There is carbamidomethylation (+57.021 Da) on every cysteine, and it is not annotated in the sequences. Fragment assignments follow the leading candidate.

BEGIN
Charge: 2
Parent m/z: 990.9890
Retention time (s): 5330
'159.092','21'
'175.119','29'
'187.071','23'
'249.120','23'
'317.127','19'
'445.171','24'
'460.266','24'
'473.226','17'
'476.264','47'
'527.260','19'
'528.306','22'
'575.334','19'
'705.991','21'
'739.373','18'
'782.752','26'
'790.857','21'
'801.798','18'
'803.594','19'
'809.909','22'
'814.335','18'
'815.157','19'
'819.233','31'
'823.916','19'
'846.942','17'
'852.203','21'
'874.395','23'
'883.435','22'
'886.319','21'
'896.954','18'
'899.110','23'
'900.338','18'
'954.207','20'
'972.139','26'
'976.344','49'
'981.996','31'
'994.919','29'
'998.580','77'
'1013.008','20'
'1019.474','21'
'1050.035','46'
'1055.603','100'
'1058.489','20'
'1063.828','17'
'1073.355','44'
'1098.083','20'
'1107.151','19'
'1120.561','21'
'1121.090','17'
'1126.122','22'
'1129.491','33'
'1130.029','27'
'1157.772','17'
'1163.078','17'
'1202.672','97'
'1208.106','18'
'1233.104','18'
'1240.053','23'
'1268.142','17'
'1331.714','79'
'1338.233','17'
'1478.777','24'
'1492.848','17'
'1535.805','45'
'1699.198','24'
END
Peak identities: y1+ at 175.119, b3+ at 317.127, y4+ at 476.264, y11++ at 528.306, y5+ at 575.334, y16-H2O++ at 823.916, y17++ at 896.954, y10+ at 998.580, y11+ at 1055.603, y12+ at 1202.672, y13+ at 1331.714, y14+ at 1478.777, y15+ at 1535.805
Putative peptide: GMQEGFEFGPGGVLVGLMR
Reliability: 0.99
Calculated mass: 1979.9597 Da; Precursor mass error: +1.9 ppm; Intensity explained: 34%; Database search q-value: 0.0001; Source protein: Acyl transferase domain-containing protein (TGME49_225990, S8EUJ1); Position in protein: 472-490; Precursor neutral mass: 1979.963 Da; Order not fixed by the main ion series: G1-M2, P10-L14, G16-M18

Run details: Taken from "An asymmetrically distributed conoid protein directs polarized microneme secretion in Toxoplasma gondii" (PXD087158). Material from Toxoplasma gondii ME49 was analysed. The sample: extract: streptavidin enrichment of biotinylated proteins, in-gel tryptic digest. Digestion was done with trypsin.